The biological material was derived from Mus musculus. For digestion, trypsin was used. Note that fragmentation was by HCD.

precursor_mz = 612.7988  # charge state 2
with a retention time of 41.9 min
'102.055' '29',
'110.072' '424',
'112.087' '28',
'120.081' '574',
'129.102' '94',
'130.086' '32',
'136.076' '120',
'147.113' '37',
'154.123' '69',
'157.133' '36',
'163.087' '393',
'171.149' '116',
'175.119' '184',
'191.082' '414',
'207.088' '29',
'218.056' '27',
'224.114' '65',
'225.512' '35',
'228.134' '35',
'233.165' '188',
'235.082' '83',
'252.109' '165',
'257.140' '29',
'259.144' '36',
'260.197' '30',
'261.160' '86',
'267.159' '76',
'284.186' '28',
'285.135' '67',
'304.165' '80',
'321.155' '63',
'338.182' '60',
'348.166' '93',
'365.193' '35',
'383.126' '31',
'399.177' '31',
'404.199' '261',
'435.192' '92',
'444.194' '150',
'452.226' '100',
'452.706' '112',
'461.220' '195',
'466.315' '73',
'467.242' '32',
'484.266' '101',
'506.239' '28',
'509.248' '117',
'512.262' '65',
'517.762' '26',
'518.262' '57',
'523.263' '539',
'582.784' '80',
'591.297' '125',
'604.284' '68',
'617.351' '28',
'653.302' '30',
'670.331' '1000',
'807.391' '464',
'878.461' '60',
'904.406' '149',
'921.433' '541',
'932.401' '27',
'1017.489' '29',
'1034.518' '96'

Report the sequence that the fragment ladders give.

The precursor m/z of 612.7988 at charge 2+ translates to a neutral mass of 1223.583 Da.

y-ion ladder, read starting at the C-terminus, from H2O plus a proton (19.018):
y1 175.119: +156.101 = R
y2 338.182: +163.063 = Y
y3 452.226: +114.044 = N
y4 523.263: +71.037 = A
y5 670.331: +147.068 = F
y6 807.391: +137.060 = H
y7 921.433: +114.042 = N
y8 1034.518: +113.085 = L/I
From the final y ion to the full peptide (MH+): 190.07 = F with the terminal +43.01

The b-ion series, read from the N-terminus, with a start of 1.007 (one proton):
b1 191.082: +190.075 = F with the terminal +43.01
b2 304.165: +113.083 = L/I

(carb)-FLNHFANYR is the matched peptide, and its calculated mass is 1223.584 Da. The masses do not tell L from I, so that choice is not read from the ladders.

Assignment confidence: 0.90
Identified fragments:
- y1, 175.119
- y2, 338.182
- y3, 452.226
- y4, 523.263
- y5, 670.331
- y6, 807.391
- y6++, 404.199
- y7, 921.433
- y7++, 461.220
- y8, 1034.518
- y8++, 517.762
- b1, 191.082
- b2, 304.165
- y2-NH3, 321.155
- y4-NH3, 506.239
- y5-NH3, 653.302
- y7-NH3, 904.406
- y7-NH3++, 452.706
- y8-NH3, 1017.489
- y8-NH3++, 509.248
- a1, 163.087
- precursor-NH3++, 604.284
- internal NH-CO, 224.114
- internal LN, 228.134
- internal NH, 252.109
- internal HF-CO, 257.140
- internal HF, 285.135
- internal LNH, 365.193
- internal NHF, 399.177
- internal LNHF, 512.262
- Imm-H, 110.072
- Imm-R-NH3, 112.087
- Imm-F, 120.081
- Imm-Y, 136.076